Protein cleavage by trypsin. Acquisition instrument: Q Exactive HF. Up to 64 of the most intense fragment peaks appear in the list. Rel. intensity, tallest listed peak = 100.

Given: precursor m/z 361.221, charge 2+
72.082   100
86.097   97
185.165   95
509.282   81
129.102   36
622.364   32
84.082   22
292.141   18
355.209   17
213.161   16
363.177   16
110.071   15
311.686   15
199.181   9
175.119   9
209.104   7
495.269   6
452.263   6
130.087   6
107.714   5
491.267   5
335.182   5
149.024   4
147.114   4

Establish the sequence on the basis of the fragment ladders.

Since the precursor at m/z 361.221 has charge 2+, its neutral mass is 720.427 Da.

Reading from the C-terminal end, the y series starts at water plus a proton (19.018):
y1 147.114: +128.096 = K
y3 355.209: +208.095 = maybe A + H; order not shown
y4 452.263: +97.054 = P
y5 509.282: +57.019 = G
y6 622.364: +113.082 = L/I
Step from the last y ion to MH+: 99.07 = V

Combined: VLGP(208.095 Da)K. These steps give only the mass of each gap. Mass does not tell L from I, so L stands for either.

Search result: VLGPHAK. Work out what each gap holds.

208.095 = HA (calculated 208.096)
The peptide's calculated mass is 720.428 Da.

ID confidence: 98%
Annotated peaks:
72.08  immonium V
84.08  immonium K-NH3
86.10  immonium L/I
110.07  immonium H
129.10  y1-H2O+
130.09  y1-NH3+
147.11  y1+
185.17  a2+
209.10  internal HA
213.16  b2+
292.14  internal GPH
311.69  y6++
355.21  y3+
363.18  internal GPHA
452.26  y4+
509.28  y5+
622.36  y6+